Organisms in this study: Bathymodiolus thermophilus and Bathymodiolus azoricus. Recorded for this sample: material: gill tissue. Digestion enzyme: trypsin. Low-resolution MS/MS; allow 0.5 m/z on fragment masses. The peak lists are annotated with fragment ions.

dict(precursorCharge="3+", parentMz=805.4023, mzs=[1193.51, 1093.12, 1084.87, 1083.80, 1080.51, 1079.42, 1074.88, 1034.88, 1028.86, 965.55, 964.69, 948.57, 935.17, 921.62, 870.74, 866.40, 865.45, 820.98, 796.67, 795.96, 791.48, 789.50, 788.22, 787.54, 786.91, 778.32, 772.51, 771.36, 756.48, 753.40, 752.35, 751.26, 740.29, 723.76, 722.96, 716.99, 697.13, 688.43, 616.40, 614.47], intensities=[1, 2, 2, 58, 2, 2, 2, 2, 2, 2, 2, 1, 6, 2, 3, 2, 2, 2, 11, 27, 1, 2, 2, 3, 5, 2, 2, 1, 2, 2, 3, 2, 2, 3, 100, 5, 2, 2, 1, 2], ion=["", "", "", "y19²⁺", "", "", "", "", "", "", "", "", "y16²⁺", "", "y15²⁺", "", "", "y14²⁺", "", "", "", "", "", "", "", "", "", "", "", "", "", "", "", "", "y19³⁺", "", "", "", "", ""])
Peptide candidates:
- TFPSLEVEDFQTGDKFTLPSR | good
Calculated monoisotopic mass: 2413.1802 Da
Precursor mass error: +2.0 ppm
Bond coverage: 4 of 20
Observed mass: 2413.185 Da
Stretches of unproven order: T1-F2, P3-L5, E8-R21